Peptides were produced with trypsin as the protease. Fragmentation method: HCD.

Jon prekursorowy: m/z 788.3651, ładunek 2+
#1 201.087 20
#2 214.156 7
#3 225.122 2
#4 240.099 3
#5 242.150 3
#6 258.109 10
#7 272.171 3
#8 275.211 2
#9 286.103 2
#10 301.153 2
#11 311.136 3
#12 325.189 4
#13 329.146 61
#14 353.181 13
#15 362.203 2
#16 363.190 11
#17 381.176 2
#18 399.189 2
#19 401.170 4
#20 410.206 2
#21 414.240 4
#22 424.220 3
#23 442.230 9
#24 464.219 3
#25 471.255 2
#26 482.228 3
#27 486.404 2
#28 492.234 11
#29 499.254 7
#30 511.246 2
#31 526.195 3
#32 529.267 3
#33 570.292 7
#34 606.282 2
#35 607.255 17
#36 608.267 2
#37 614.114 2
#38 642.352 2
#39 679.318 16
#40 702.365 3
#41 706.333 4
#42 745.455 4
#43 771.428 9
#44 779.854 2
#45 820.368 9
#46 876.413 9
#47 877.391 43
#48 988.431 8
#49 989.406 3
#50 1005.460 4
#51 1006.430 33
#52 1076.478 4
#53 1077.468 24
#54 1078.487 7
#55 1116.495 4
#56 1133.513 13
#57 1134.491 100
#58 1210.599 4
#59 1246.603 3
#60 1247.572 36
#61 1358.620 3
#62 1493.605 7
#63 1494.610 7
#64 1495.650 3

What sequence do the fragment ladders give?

Charge 2+ and m/z 788.3651 put the neutral mass of the precursor at 1574.716 Da.

Beginning at water plus a proton (19.018), read the y ions from the C-terminus:
y(n) 363.190: +344.172 = an unread stretch
y(n) 492.234: +129.044 = E
y(n) 607.255: +115.021 = D
y(n) 706.333: +99.078 = V
y(n) 820.368: +114.035 = N
y(n) 877.391: +57.023 = G
y(n) 1006.430: +129.039 = E
y(n) 1077.468: +71.038 = A
y(n) 1134.491: +57.023 = G
y(n) 1247.572: +113.081 = L/I
From the final y ion to the whole peptide (MH+): 328.15 = an unread stretch

From the N-terminus, the b series, with one proton (1.007) as its origin:
b2 201.087: +200.080 = a gap that fits A + E (order open)
b3 329.146: +128.059 = Q
b4 442.230: +113.084 = L/I
b5 499.254: +57.024 = G
b6 570.292: +71.038 = A

So far the sequence reads [gap 200.080]QLGAEGNVDE[gap 344.172], with masses in place of the unread parts. I and L are not distinguished.

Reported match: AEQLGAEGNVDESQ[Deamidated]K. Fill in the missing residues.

Gap 200.080 -> AE (200.080)
Gap 344.172 -> SQ[Deamidated]K (344.170)
Peptide mass: 1574.706 Da (calculated).

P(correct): 99%
Interpreted peaks:
- b2, 201.087
- internal-QL-CO, 214.156
- internal-EQ-H2O, 240.099
- internal-QL, 242.150
- internal-EQ, 258.109
- a3, 301.153
- b3-H2O, 311.136
- b3, 329.146
- y3, 363.190
- b4-H2O, 424.220
- b4, 442.230
- a5, 471.255
- b5-NH3, 482.228
- y4, 492.234
- b5, 499.254
- b6, 570.292
- y5, 607.255
- y13-H2O 2+, 679.318
- y6, 706.333
- parent-NH3 2+, 779.854
- y7, 820.368
- y8, 877.391
- y9-H2O, 988.431
- y9-NH3, 989.406
- y9, 1006.430
- y10, 1077.468
- y11-H2O, 1116.495
- y11, 1134.491
- y12, 1247.572
- y13-NH3, 1358.620